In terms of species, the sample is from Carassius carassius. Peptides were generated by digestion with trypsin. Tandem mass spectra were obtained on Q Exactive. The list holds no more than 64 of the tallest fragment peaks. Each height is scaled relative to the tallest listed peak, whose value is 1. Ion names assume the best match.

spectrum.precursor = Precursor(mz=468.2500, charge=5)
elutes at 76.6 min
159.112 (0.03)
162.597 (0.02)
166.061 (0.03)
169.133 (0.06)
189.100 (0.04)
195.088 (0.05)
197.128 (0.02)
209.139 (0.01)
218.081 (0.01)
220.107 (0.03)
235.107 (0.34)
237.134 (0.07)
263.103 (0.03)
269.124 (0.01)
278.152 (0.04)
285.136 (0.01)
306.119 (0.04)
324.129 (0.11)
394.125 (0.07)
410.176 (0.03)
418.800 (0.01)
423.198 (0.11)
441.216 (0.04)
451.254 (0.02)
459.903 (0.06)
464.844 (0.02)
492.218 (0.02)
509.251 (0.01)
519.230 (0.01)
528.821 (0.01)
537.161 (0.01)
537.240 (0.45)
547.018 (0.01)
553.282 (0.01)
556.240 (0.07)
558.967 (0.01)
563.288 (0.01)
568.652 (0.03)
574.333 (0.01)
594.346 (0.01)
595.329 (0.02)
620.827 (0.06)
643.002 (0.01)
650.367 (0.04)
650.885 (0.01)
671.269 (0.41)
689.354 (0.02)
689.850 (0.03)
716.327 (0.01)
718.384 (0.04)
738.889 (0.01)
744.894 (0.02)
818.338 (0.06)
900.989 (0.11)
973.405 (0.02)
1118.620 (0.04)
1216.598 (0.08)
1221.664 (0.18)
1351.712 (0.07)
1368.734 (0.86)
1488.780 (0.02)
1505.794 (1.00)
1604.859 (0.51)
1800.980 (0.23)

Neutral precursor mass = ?
2336.214 Da [(m/z − 1.00728) × 5].

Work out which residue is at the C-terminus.
Lysine, K.

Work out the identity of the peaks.
169.133 is int(PV-CO) | 195.088 is b2 | 197.128 is int(PV) | 209.139 is int(VH-CO) | 237.134 is int(VH) | 269.124 is b5++ | 285.136 is int(HF) | 306.119 is b3-H2O | 324.129 is b3 | 423.198 is b4 | 464.844 is p-NH3^5 | 519.230 is b5-H2O | 537.240 is b5 | 568.652 is y15+++ | 574.333 is y5 | 716.327 is b7-NH3 | 718.384 is y7 | 744.894 is y13-NH3++ | 900.989 is y16++ | 1221.664 is y11 | 1351.712 is y12-NH3 | 1368.734 is y12 | 1488.780 is y13-NH3 | 1505.794 is y13 | 1604.859 is y14 | 1800.980 is y16

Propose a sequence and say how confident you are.
HGEVNPVVHFFRSLGSSSRPK (confident)